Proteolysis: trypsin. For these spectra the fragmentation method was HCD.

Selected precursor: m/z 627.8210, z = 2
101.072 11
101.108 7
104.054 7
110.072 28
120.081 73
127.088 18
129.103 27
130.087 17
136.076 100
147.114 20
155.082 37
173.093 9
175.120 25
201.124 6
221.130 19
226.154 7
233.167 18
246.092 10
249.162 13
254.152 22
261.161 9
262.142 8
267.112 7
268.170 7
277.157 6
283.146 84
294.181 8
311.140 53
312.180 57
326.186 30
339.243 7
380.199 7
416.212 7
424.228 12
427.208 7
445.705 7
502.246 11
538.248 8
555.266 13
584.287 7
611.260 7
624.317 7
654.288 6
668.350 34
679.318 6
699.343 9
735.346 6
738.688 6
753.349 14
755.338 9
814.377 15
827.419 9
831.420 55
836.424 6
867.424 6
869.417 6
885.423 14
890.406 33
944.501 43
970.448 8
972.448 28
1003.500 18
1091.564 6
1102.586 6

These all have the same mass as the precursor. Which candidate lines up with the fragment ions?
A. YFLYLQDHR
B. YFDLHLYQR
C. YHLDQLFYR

Option A, YFLYLQDHR. Matched b and y ions: 11 for A, 4 for B and 2 for C.

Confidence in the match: almost certain, 99%
Assigned peaks: imm. Q (101.072); imm. H (110.072); imm. F (120.081); imm. Y (136.076); y1 (175.120); int FL-CO (233.167); int LY-CO (249.162); int FL (261.161); int LY (277.157); a2 (283.146); b2 (311.140); y2 (312.180); y6++ (416.212); b3 (424.228); y3 (427.208); y4-NH3 (538.248); y4 (555.266); y5 (668.350); y6 (831.420); y7 (944.501); y8 (1091.564)